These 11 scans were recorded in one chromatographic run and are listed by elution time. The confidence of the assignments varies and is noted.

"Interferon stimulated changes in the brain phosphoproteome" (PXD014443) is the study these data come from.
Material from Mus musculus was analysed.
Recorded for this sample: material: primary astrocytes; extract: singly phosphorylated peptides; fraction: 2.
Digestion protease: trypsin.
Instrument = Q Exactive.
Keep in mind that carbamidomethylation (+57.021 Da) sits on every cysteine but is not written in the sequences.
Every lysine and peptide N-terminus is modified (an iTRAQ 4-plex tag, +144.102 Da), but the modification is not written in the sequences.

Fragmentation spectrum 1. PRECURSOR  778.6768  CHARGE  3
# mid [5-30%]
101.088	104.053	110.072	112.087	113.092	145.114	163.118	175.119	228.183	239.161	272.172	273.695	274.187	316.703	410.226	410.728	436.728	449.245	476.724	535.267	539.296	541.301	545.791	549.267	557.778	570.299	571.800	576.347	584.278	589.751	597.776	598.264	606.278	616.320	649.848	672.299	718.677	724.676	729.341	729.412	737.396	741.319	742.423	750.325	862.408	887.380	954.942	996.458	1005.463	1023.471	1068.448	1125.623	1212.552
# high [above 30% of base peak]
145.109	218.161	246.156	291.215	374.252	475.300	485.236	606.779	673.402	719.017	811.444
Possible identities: {"TWHERDQDMSS[Phospho]PTTM[Oxidation]K": "70%", "TWHERDQDMS[Phospho]SPTTM[Oxidation]K": "25%"}
Fragment matches (best match):
  104.053 immonium M
  110.072 immonium H
  112.087 immonium R-NH3
  145.109 intact tag
  218.161 a1
  246.156 b1
  274.187 y1-NH3
  291.215 y1
  374.252 y2-CH4SO
  475.300 y3-CH4SO
  476.724 b6-NH3(2+)
  485.236 b6(2+)
  539.296 y3
  541.301 a3
  549.267 b7(2+)
  576.347 y4-CH4SO
  597.776 b8-H2O(2+)
  598.264 b8-NH3(2+)
  606.779 b8(2+)
  672.299 b9(2+)
  673.402 y5-CH4SO
  737.396 y5
  750.325 b11-H3PO4(2+)
  1212.552 b8

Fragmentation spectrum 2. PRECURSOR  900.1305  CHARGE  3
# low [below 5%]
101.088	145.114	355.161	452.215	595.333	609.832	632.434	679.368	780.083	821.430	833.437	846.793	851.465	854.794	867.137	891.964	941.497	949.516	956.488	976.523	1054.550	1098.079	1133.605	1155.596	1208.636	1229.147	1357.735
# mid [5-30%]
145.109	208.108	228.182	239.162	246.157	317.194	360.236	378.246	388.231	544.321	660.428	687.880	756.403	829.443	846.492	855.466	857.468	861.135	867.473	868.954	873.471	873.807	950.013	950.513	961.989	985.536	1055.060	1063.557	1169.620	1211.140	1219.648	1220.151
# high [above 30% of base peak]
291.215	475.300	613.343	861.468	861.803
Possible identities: {"TAAKGEATAERPGEAAVASS[Phospho]PSK": "95%"}
Precursor error: -0.1 ppm | Protein match: Myristoylated alanine-rich C-kinase substrate (Marcks, P26645) | Order taken from the database: G5-E6, A7-E10, P12-E14, A15-V17, S19-S20
Fragment matches:
  145.109 intact tag
  246.157 b1
  291.215 y1
  317.194 b2
  355.161 internal-PGEA
  360.236 a3
  378.246 y2
  388.231 b3
  475.300 y3
  544.321 y4-H3PO4
  609.832 b10(2+)
  632.434 a4
  660.428 b4
  679.368 b11-NH3(2+)
  687.880 b11(2+)
  756.403 b13-NH3(2+)
  829.443 b14(2+)
  846.492 b6
  867.473 parent-H3PO4(3+)
  891.964 b16-NH3(2+)
  941.497 b17-NH3(2+)
  950.013 b17(2+)
  950.513 b17(2+)+i
  976.523 b18-H2O(2+)
  985.536 b18(2+)
  1063.557 b20-H3PO4(2+)
  1155.596 b22-H3PO4(2+)
  1357.735 b11-NH3

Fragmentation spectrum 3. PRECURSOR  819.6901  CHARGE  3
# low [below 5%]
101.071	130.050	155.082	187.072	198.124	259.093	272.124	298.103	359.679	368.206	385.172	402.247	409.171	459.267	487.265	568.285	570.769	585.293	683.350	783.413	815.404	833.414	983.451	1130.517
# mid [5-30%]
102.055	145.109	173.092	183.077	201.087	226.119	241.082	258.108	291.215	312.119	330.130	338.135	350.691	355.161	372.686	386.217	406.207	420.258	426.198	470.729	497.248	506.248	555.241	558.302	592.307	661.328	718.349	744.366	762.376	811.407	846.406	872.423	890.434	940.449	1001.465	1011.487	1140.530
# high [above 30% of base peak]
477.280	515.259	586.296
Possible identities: {"GPSEAPQEAEAEEGATS[Phospho]DGEK": "90%", "GPSEAPQEAEAEEGAT[Phospho]SDGEK": "5%"}
Precursor error: +0.5 ppm | Protein match: A-kinase anchor protein 12 (Akap12, Q9WTQ5) | Order taken from the database: G1-S3, A11-S17
Fragment matches (best match):
  101.071 immonium Q
  102.055 immonium E
  145.109 intact tag
  155.082 internal-AT-H2O
  173.092 internal-AT
  183.077 internal-EA-H2O
  187.072 internal-EG
  198.124 internal-PQ-CO
  201.087 internal-EA
  226.119 internal-PQ
  241.082 internal-EE-H2O
  258.108 internal-QE
  259.093 internal-EE
  272.124 internal-AEA
  291.215 y1
  312.119 internal-EAE-H2O
  330.130 internal-EAE
  355.161 internal-PQE
  368.206 b3-H2O
  385.172 internal-PSEA
  386.217 b3
  402.247 y2-H2O
  420.258 y2
  426.198 internal-EAPQ
  459.267 y3-H2O
  477.280 y3
  487.265 a4
  497.248 b4-H2O
  515.259 b4
  555.241 internal-PQEAE
  558.302 a5
  568.285 b5-H2O
  586.296 b5
  592.307 y4
  661.328 y5-H3PO4
  683.350 b6
  762.376 y6-H3PO4
  783.413 a7
  811.407 b7
  833.414 y7-H3PO4
  890.434 y8-H3PO4
  940.449 b8
  1011.487 b9
  1140.530 b10

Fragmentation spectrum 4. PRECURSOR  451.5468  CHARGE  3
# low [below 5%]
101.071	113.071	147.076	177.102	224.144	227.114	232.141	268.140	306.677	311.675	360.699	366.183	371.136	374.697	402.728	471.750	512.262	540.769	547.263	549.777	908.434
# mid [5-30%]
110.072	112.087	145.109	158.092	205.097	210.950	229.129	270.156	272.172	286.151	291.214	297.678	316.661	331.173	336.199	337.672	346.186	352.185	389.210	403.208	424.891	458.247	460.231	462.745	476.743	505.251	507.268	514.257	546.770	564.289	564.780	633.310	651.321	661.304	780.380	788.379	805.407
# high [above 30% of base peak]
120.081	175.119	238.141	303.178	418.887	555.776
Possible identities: {"SSRFS[Phospho]GGFGAR": "98%"}
Precursor error: +2.2 ppm | Protein match: ATP-dependent RNA helicase DDX3X (Ddx3x, Q62167) | Order taken from the database: S2-R3, G7-F8, G9-A10
Fragment matches:
  112.087 immonium R-NH3
  120.081 immonium F
  145.109 intact tag
  158.092 y1-NH3
  175.119 y1
  177.102 internal-GF-CO
  205.097 internal-GF
  229.129 y2-NH3
  232.141 b1
  238.141 b3(2+)
  286.151 y3-NH3
  303.178 y3
  311.675 b4(2+)
  346.186 b5-H3PO4(2+)
  374.697 b6-H3PO4(2+)
  403.208 b7-H3PO4(2+)
  418.887 parent-H3PO4(3+)
  458.247 b3-NH3
  476.743 b8-H3PO4(2+)
  505.251 b9-H3PO4(2+)
  507.268 y5
  512.262 y10-H3PO4(2+)
  540.769 b10-H3PO4(2+)
  547.263 y6-NH3
  564.289 y6
  633.310 y7-H3PO4
  780.380 y8-H3PO4
  805.407 b7-H3PO4

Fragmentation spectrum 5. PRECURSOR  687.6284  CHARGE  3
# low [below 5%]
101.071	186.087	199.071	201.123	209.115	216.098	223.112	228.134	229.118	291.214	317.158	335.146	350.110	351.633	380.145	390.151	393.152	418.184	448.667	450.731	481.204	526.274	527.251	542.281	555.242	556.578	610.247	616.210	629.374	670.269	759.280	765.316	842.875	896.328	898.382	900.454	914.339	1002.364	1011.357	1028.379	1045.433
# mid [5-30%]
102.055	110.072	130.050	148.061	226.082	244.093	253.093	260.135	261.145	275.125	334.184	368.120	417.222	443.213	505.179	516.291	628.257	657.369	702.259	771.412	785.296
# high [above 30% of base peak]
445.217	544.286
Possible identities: {"DGQVINETS[Phospho]QHHDDLE": "50%", "DGQVINET[Phospho]SQHHDDLE": "45%"}
Protein match: Vimentin (Vim, P20152)
Fragment matches (best match):
  101.071 immonium Q
  102.055 immonium E
  110.072 immonium H
  130.050 y1-H2O
  148.061 y1
  186.087 internal-GQ
  201.123 internal-DL-CO
  216.098 internal-NE-CO
  226.082 internal-NE-H2O
  228.134 internal-QV
  229.118 internal-DL
  244.093 internal-NE
  253.093 internal-HD
  260.135 b1
  261.145 y2
  275.125 internal-HH
  317.158 b2
  368.120 internal-HDD
  390.151 internal-HHD
  417.222 a3
  445.217 b3
  481.204 internal-HDDL
  505.179 internal-HHDD
  516.291 a4
  526.274 b4-H2O
  544.286 b4
  610.247 y5-H2O
  628.257 y5
  629.374 a5
  657.369 b5
  765.316 y6
  771.412 b6
  900.454 b7

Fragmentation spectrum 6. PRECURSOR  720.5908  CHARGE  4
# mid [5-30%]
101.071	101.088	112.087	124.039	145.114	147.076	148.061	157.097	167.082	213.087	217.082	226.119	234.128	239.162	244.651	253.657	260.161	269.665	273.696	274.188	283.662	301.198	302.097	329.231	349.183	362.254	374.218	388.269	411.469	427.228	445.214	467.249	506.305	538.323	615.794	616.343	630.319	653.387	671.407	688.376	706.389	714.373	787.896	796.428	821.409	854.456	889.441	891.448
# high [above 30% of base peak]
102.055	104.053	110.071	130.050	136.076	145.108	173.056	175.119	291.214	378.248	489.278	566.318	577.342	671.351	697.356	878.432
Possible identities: {"HQGVMVGM[Oxidation]GQKDS[Phospho]YVGDEAQSK": "80%", "HQGVMVGM[Oxidation]GQKDSY[Phospho]VGDEAQSK": "15%"}
Fragment matches (best match):
  101.071 immonium Q
  102.055 immonium E
  104.053 immonium M
  110.071 immonium H
  136.076 immonium Y
  145.108 intact tag
  157.097 internal-GV
  173.056 internal-GD
  234.128 b3(2+)
  244.651 y3-H2O(2+)
  253.657 y3(2+)
  274.188 y1-NH3
  283.662 b4(2+)
  291.214 y1
  302.097 internal-GDE
  349.183 b5(2+)
  378.248 y2
  427.228 b7(2+)
  467.249 b3
  489.278 y3-NH3
  506.305 y3
  538.323 a4
  566.318 b4
  577.342 y4
  688.376 y5-H2O
  697.356 b5
  706.389 y5
  796.428 b6
  821.409 y6
  878.432 y7
  891.448 y14-H3PO4(2+)

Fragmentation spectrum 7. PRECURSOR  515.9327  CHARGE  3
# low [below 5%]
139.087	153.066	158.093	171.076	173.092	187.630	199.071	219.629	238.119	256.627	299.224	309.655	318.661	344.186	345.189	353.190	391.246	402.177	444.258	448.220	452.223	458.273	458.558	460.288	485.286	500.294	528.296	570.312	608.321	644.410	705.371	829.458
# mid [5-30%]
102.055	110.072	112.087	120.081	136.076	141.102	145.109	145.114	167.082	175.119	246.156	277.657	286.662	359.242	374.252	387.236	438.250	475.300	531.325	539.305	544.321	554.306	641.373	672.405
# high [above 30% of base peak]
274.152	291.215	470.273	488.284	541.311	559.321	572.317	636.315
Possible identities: {"EITALAPS[Phospho]TM[Oxidation]K": "95%"}
Precursor error: -0.1 ppm | Order taken from the database: P7-T9
Fragment matches:
  102.055 immonium E
  145.109 intact tag
  173.092 internal-TA
  187.630 y2-CH4SO(2+)
  219.629 y2(2+)
  246.156 a1
  274.152 b1
  291.215 y1
  353.190 y5-H3PO4(2+)
  359.242 a2
  374.252 y2-CH4SO
  387.236 b2
  402.177 y5(2+)
  438.250 y2
  460.288 a3
  470.273 b3-H2O
  475.300 y3-CH4SO
  488.284 b3
  531.325 a4
  541.311 b4-H2O
  559.321 b4
  608.321 y4-H3PO4
  644.410 a5
  672.405 b5
  705.371 y5-H3PO4

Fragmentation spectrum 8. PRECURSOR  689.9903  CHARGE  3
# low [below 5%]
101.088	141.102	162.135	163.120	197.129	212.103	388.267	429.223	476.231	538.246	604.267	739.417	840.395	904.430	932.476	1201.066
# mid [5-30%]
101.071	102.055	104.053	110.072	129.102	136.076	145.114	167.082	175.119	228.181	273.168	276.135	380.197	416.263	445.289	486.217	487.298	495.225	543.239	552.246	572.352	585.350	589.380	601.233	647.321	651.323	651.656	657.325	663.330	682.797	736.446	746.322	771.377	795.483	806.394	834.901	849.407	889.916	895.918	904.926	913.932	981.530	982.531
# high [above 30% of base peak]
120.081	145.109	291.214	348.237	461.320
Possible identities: {"QSS[Phospho]SSRDDNMFQIGK": "45%", "QS[Phospho]SSSRDDNMFQIGK": "35%"}
Fragment matches (best match):
  101.071 immonium Q
  104.053 immonium M
  120.081 immonium F
  145.109 intact tag
  273.168 b1
  276.135 internal-FQ
  291.214 y1
  348.237 y2
  380.197 b6-H3PO4(2+)
  429.223 b3-H3PO4
  461.320 y3
  495.225 b8-H3PO4(2+)
  552.246 b9-H3PO4(2+)
  572.352 y4-NH3
  589.380 y4
  601.233 b9(2+)
  657.325 parent-H3PO4(3+)
  736.446 y5
  771.377 y12(2+)
  849.407 y14-H3PO4(2+)
  981.530 y7
  982.531 y7+i

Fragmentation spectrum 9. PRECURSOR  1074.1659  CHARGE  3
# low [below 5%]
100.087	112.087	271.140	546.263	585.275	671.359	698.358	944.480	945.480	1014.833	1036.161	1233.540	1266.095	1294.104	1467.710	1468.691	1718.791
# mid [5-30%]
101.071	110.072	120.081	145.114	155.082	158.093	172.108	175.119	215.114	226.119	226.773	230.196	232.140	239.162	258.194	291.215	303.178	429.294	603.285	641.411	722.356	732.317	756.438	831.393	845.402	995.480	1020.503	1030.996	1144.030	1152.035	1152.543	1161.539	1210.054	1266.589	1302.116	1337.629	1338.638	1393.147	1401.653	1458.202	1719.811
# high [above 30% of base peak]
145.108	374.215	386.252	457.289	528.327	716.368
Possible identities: {"LQAALDNEAGGRPAM[Oxidation]EPGNGS[Phospho]LDLGGDAAGR": "99%"}
Precursor error: +0.7 ppm | Protein match: Heterogeneous nuclear ribonucleoprotein U (Hnrnpu, Q8VEK3) | Order taken from the database: N7-S21, G26-D27
Fragment matches:
  101.071 immonium Q
  112.087 immonium R-NH3
  145.108 intact tag
  155.082 internal-PG
  158.093 y1-NH3
  175.119 y1
  215.114 y2-NH3
  230.196 a1
  232.140 y2
  258.194 b1
  271.140 internal-QAA
  303.178 y3
  374.215 y4
  386.252 b2
  429.294 a3
  457.289 b3
  528.327 b4
  546.263 y6
  585.275 y7-H2O
  603.285 y7
  641.411 b5
  698.358 y8-H2O
  716.368 y8
  756.438 b6
  831.393 y9
  944.480 y10
  945.480 y10+i
  1338.638 y15-H3PO4

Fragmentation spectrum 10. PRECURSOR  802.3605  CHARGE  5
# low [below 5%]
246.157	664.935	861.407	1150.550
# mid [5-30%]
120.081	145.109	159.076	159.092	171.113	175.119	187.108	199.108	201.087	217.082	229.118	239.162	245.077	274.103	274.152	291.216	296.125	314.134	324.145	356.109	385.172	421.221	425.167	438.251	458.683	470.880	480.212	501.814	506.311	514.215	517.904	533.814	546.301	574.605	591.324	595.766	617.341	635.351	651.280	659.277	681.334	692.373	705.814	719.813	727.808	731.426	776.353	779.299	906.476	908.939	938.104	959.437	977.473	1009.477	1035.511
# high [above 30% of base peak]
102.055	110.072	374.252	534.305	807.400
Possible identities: {"EFITGDVEPTDAESAWHS[Phospho]ENEEEDKLAGDM[Oxidation]K": "55%", "EFITGDVEPTDAES[Phospho]AWHSENEEEDKLAGDM[Oxidation]K": "20%", "EFITGDVEPT[Phospho]DAESAWHSENEEEDKLAGDM[Oxidation]K": "10%"}
Protein match: Nucleosome assembly protein 1-like 4 (Nap1l4, Q78ZA7)
Fragment matches (best match):
  102.055 immonium E
  110.072 immonium H
  120.081 immonium F
  145.109 intact tag
  159.076 internal-TG
  159.092 immonium W
  171.113 internal-PT-CO
  199.108 internal-PT
  201.087 internal-AE
  217.082 internal-TD
  229.118 internal-VE
  245.077 internal-ED
  246.157 a1
  274.103 internal-TGD
  274.152 b1
  291.216 y1
  296.125 internal-PTD-H2O
  314.134 internal-PTD
  324.145 internal-WH
  374.252 y2-CH4SO
  385.172 internal-PTDA
  421.221 b2
  438.251 y2
  501.814 y7-CH4SO(2+)
  506.311 a3
  514.215 internal-PTDAE
  533.814 y7(2+)
  534.305 b3
  546.301 y4-CH4SO
  591.324 y8(2+)
  617.341 b4-H2O
  635.351 b4
  681.334 y5
  692.373 b5
  807.400 b6
  906.476 b7
  1009.477 y15-H3PO4(2+)
  1035.511 b8

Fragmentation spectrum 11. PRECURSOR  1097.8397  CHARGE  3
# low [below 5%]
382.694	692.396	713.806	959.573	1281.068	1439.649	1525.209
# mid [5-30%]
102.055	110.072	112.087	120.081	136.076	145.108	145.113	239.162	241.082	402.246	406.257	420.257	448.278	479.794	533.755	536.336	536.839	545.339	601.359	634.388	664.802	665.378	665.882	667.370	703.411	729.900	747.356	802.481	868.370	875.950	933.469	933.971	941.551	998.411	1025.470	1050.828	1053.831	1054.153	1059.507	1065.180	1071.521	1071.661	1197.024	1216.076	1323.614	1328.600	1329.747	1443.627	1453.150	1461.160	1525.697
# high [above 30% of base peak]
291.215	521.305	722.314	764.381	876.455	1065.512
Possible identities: {"FRGSGDTSNFDDYEEEEIRVS[Phospho]ITEK": "99%"}
Precursor error: +3.4 ppm | Protein match: cAMP-dependent protein kinase catalytic subunit beta (Prkacb, P68181) | Order taken from the database: F1-R2, G3-D6, T7-N9, F10-D11, Y13-E14, E15-S21
Fragment matches:
  102.055 immonium E
  112.087 immonium R-NH3
  120.081 immonium F
  136.076 immonium Y
  145.108 intact tag
  291.215 y1
  382.694 b6(2+)
  402.246 y2-H2O
  420.257 y2
  448.278 b2
  479.794 y7-H3PO4(2+)
  521.305 y3
  533.755 b9(2+)
  536.336 y8-H3PO4(2+)
  536.839 y8-H3PO4(2+)+i
  634.388 y4
  664.802 b11(2+)
  665.378 y10-H3PO4(2+)
  665.882 y10-H3PO4(2+)+i
  703.411 y5-H3PO4
  713.806 b12-NH3(2+)
  722.314 b12(2+)
  729.900 y11-H3PO4(2+)
  747.356 b6-NH3
  764.381 b6
  802.481 y6-H3PO4
  868.370 b14(2+)
  875.950 y13-H3PO4(2+)
  876.455 y13-H3PO4(2+)+i
  933.469 y14-H3PO4(2+)
  933.971 y14-H3PO4(2+)+i
  1065.180 parent-H3PO4(3+)
  1065.512 parent-H3PO4(3+)+i
  1071.661 y8-H3PO4
  1328.600 b11
  1329.747 y10-H3PO4
  1443.627 b12